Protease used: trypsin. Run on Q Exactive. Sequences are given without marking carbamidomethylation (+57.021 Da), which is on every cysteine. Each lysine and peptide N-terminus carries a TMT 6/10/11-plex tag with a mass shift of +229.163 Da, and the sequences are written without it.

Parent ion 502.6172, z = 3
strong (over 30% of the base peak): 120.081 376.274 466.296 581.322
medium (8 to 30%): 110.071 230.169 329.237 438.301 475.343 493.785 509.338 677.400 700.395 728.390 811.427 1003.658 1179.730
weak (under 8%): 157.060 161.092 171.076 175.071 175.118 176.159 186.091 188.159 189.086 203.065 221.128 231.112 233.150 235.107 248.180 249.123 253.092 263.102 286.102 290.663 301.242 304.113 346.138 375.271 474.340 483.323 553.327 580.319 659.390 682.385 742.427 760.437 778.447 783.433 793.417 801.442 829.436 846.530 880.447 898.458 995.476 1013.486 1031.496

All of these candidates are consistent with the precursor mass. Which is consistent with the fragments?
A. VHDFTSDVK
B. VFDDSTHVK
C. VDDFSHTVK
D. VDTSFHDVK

Answer: A, VHDFTSDVK. Matched b and y fragment ions: 10 for A, 4 for B, 4 for C and 4 for D.

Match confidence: 0.99
Marked peaks: {"376.27": "y1", "475.34": "y2", "677.40": "y4", "778.45": "y5", "329.24": "b1", "466.30": "b2", "581.32": "b3", "728.39": "b4", "829.44": "b5", "1031.50": "b7", "659.39": "y4-18", "760.44": "y5-18", "811.43": "b5-18", "898.46": "b6-18", "1013.49": "b7-18", "301.24": "a1", "438.30": "a2", "553.33": "a3", "700.40": "a4", "801.44": "a5", "161.09": "internal TS-28", "171.08": "internal TS-18", "175.07": "internal SD-28", "189.09": "internal TS", "203.07": "internal SD", "221.13": "internal FT-28", "231.11": "internal FT-18", "235.11": "internal DF-28", "249.12": "internal FT", "253.09": "internal HD", "263.10": "internal DF", "286.10": "internal TSD-18", "304.11": "internal TSD", "110.07": "immonium H", "120.08": "immonium F", "230.17": "intact tag"}